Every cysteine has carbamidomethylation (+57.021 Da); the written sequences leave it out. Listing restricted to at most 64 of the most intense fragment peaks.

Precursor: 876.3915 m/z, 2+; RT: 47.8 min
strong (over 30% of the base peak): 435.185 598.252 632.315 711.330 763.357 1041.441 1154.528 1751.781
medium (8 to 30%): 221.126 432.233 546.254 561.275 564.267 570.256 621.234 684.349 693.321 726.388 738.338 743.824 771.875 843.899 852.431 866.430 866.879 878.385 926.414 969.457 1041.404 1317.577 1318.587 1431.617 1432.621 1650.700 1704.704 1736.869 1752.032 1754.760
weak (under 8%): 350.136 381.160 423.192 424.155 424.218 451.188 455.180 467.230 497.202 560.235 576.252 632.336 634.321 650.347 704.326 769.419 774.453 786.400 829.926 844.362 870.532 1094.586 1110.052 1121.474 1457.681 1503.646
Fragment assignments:
432.233	y3
561.275	y4
632.315	y5
763.357	y6
926.414	y7
1041.441	y8
1154.528	y9
1317.577	y10
1432.621	y11
1503.646	y12
435.185	b4
598.252	b5
711.330	b6
743.824	y12-17^2+
693.321	b6-18
221.126	a2
570.256	a5
350.136	internal ADY
Candidate: FTADYIDYMAEWAR
Assignment confidence: almost certain
Mods: none; Chemical formula: C81H110N18O24S; Precursor mass error: +1.3 ppm; Intensity explained: 49%; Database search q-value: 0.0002; Order not fixed by the main ion series: F1-T2, W12-R14

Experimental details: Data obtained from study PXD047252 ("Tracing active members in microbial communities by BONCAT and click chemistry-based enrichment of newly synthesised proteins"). Organisms in this study: Saccharomyces cerevisiae and Escherichia coli str. K-12 substr. W3110. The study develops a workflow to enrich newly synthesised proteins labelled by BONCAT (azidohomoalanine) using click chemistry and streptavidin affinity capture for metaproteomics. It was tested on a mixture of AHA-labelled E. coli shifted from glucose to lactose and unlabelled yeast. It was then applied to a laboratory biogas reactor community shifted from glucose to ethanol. The digest was prepared with trypsin. Data were collected on Bruker Daltonics timsTOF series.